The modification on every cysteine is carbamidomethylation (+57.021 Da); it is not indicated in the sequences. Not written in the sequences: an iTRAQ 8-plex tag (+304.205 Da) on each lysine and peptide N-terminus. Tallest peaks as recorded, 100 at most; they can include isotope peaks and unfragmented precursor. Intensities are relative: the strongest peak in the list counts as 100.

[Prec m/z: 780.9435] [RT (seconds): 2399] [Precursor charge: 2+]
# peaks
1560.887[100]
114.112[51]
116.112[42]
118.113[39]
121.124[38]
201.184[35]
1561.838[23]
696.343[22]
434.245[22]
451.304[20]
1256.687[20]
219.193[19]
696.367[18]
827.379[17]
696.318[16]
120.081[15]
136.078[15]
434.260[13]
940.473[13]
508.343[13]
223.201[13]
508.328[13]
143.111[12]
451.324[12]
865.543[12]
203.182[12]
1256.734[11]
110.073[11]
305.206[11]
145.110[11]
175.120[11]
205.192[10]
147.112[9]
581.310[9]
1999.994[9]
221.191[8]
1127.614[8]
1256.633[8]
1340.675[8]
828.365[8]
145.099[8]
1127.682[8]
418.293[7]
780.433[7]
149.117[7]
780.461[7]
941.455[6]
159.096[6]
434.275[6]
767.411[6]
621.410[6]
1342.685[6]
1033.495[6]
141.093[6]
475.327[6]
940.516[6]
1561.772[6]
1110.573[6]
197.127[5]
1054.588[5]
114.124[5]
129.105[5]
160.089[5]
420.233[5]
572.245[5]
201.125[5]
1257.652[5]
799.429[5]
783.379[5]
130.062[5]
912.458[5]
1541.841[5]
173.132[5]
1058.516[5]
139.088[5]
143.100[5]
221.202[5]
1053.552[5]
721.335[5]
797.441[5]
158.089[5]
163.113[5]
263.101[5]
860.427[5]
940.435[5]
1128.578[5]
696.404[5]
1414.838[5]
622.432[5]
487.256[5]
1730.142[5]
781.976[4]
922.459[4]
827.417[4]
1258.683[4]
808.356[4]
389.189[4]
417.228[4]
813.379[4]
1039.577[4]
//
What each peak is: y1 +K 451.324, y2 +G 508.343, y3 +L 621.410, y5 +MI 865.543, b1 +E 434.260, b2 +F 581.310, b3 +D 696.343, b4 +M 827.379, b5 +I 940.473, b6 +L 1053.552, b7 +G 1110.573, b5-H2O 922.459, parent 1560.887, reporter 114.112, reporter 116.112, reporter 118.113
Shortlist:
* EFDMILGK, 90%
PTMs: only the fixed ones | Chemical formula: C57[13C]14H117N15[15N]2O19S | Calculated monoisotopic mass: 1559.8843 Da | Matched intensity: 34% | Cleavages seen: 7 of 7 | Protein match: Nuclear pore complex protein Nup93 (NUP93, A0ABI7W4L6) | Location: 579-586 | Order taken from the database: none

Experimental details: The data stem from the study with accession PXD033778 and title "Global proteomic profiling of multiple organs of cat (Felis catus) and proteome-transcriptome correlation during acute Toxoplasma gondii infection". Taxonomy: Felis catus. The peptides result from digestion with trypsin. MS instrument: TripleTOF 5600.